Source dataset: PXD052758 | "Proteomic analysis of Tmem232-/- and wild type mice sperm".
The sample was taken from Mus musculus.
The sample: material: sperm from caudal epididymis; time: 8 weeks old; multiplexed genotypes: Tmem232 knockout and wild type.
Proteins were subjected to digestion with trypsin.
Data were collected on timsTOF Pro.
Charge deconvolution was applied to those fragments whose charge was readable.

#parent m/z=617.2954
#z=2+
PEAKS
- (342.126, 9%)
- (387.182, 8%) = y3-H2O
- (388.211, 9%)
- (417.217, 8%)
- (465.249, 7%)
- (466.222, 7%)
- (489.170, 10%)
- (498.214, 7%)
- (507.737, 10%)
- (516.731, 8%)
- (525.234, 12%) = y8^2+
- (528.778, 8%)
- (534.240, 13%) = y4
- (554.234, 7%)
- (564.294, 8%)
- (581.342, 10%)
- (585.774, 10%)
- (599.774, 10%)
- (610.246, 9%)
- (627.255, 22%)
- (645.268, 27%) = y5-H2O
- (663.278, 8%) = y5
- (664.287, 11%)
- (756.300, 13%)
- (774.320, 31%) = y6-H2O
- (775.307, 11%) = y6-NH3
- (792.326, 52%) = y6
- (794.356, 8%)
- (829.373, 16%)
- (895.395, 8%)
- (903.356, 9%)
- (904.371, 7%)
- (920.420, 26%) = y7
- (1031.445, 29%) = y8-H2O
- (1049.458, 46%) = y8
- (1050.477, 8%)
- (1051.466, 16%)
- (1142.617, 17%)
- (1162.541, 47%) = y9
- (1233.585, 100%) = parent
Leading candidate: ALEKEEEEEK - almost certain
Modifications: none
Calculated monoisotopic mass: 1232.5772 Da
Source protein: Pre-mRNA-processing factor 40 homolog A (Prpf40a, Q9R1C7)
Location: 583-592
Observed mass: 1232.576 Da
Residues the ladder does not order: E7-K10